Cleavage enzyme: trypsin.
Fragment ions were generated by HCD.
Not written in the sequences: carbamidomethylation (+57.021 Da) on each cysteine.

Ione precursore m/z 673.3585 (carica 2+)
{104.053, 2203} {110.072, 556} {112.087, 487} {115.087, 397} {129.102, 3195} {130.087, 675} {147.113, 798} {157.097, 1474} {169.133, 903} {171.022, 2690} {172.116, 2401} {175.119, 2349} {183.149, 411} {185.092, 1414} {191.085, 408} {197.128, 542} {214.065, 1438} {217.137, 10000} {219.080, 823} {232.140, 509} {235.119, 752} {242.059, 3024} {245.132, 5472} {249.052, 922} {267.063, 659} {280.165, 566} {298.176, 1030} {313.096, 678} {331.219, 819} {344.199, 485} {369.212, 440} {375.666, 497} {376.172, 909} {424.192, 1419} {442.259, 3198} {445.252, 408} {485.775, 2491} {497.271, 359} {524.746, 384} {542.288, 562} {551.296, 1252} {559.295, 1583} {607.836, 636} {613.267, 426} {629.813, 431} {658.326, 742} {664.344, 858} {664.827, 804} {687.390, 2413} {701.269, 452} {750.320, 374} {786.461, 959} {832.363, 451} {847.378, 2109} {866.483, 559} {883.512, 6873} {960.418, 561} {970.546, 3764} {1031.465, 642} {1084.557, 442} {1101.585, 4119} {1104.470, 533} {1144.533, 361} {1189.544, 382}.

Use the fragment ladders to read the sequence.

Taking the precursor at m/z 673.3585 with its charge of 2+, we get a neutral mass of 1344.702 Da.

y ions: C-terminus first, starting mass water plus a proton (19.018):
y1 175.119: +156.101 = R
y2 232.140: +57.021 = G
y4 445.252: +213.112 = a gap, perhaps G + R, or N + V
y5 559.295: +114.043 = N
y6 687.390: +128.095 = K
y7 786.461: +99.071 = V
y8 883.512: +97.051 = P
y9 970.546: +87.034 = S
y10 1101.585: +131.039 = M
From the last y ion to the intact peptide (MH+): 244.12 = a gap, perhaps F + P, or L/I + M

b ladder, starting at 1.007 for a proton, read from the N-terminus:
b2 245.132: +244.125 = a gap, perhaps F + P, or L/I + M
b3 376.172: +131.040 = M

These singly charged ions give only part of the sequence: (244.125 Da)MSPVKN(213.112 Da)GR.

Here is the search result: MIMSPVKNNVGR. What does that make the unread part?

244.125 Da is MI, whose residues add up to 244.125.
213.112 Da is NV, whose residues add up to 213.111.
The peptide's calculated mass is 1344.701 Da.

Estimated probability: 99%
Fragment assignments:
mz,ion
217.137,a2
883.512,y8
245.132,b2
1101.585,y10
970.546,y9
442.259,y8^2
129.102,VG-CO internal
485.775,y9^2
687.390,y6
175.119,y1
104.053,immonium M
559.295,y5
157.097,VG internal
185.092,SP internal
551.296,y10^2
786.461,y7
376.172,b3
169.133,PV-CO internal
219.080,MS internal
607.836,y11^2
542.288,y10-H2O^2
866.483,y8-NH3
197.128,PV internal
232.140,y2
112.087,immonium R-NH3
344.199,y6^2
1084.557,y10-NH3
445.252,y4
191.085,MS-CO internal